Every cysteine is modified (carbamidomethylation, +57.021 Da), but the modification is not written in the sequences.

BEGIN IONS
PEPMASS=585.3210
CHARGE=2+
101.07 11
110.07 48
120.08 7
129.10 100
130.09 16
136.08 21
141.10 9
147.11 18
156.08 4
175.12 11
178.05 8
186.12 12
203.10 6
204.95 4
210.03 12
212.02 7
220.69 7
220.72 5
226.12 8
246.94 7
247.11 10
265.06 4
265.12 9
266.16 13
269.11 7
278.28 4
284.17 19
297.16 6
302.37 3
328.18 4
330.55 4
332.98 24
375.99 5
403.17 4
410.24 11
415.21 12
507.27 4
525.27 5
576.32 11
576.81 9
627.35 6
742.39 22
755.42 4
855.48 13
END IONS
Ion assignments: y1 = 147.11, y2 = 284.17, y3 = 415.21, y5 = 627.35, y6 = 742.39, y7 = 855.48, b7 = 755.42, y1-H2O = 129.10, y1-NH3 = 130.09, y2-H2O = 266.16, b3-H2O = 297.16, b4-H2O = 410.24, b5-H2O = 525.27, p-H2O++ = 576.32, p-NH3++ = 576.81, int. DIV = 328.18, imm(H) = 110.07
Candidate: EGKLDIVMHK (confidence 99%)
Modified residues: none
Elemental formula: C51H88N14O15S
Precursor error: +0.0 ppm
Intensity explained: 59%
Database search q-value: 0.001
Neutral mass: 1168.627 Da

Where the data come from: The peptides result from digestion with trypsin. Instrument used: Orbitrap Fusion. Multiply charged fragments may be listed at their singly charged m/z, since the data were charge-deconvoluted.